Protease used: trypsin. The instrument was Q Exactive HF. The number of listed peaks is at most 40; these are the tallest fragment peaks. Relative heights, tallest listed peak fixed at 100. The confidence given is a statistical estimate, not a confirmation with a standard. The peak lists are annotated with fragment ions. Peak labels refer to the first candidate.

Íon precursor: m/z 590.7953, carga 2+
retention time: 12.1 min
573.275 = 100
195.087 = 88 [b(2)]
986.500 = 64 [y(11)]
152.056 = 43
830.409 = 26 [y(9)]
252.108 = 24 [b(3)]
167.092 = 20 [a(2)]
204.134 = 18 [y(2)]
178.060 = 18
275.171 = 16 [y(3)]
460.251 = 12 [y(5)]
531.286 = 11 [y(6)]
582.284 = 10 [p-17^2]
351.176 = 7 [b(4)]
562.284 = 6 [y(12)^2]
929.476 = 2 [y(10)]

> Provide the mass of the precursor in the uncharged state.
1179.576 Da, calculated as (m/z − 1.00728) × 2.

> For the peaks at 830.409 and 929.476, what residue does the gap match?
Gap 99.067: valine (V), residue mass 99.068.

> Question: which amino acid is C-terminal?
Lysine, i.e. K.

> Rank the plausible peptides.
GHGVNNAAGQAGK
Match confidence: 99%

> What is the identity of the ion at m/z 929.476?
m/z 929.476 is assigned as y(10), that is, the last 10 residues (VNNAAGQAGK), charge 1+.

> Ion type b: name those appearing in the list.
b2, b3 and b4.